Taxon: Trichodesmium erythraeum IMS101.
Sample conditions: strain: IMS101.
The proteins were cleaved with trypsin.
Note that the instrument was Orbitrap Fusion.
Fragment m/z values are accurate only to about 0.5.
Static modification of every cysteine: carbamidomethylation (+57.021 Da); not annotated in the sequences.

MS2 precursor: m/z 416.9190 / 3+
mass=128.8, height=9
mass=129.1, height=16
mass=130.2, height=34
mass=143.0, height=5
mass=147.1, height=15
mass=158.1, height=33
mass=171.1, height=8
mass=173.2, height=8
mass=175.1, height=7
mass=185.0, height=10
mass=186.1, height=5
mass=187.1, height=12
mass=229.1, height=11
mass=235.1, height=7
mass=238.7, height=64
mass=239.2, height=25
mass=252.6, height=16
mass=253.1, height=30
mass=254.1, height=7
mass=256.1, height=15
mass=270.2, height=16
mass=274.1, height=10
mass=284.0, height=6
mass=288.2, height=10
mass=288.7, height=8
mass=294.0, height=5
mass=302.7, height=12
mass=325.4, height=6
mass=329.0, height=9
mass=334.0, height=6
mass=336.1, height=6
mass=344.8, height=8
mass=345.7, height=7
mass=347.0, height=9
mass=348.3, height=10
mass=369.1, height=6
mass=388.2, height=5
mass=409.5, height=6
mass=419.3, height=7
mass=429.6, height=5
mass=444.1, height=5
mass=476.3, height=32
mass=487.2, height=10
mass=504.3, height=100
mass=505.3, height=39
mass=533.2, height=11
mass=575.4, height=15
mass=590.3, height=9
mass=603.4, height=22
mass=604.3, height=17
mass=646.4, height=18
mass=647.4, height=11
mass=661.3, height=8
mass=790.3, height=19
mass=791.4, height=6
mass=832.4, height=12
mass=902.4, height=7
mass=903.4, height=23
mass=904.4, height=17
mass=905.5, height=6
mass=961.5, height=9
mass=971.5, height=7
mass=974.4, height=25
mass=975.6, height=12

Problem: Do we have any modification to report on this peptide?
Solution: Modifications to report: none.

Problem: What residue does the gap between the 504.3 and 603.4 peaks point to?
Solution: They sit 99.1 apart, and that matches valine (V) (residue mass 99.1).

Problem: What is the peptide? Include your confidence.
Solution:
1. LRPHVIDASLK (0.99)

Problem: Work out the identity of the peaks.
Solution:
147.1 y1 +K
533.2 y5
646.4 y6 +I
270.2 b2 +LR
504.3 b4 +PH
252.6 b4²⁺
603.4 b5 +V
302.7 b5²⁺
902.4 b8 +IDA
129.1 y1-H2O
971.5 b9-H2O
476.3 a4
505.3 b4+i

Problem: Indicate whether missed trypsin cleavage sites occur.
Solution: No, none.

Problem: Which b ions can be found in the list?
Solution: b2, b4, b5 and b8.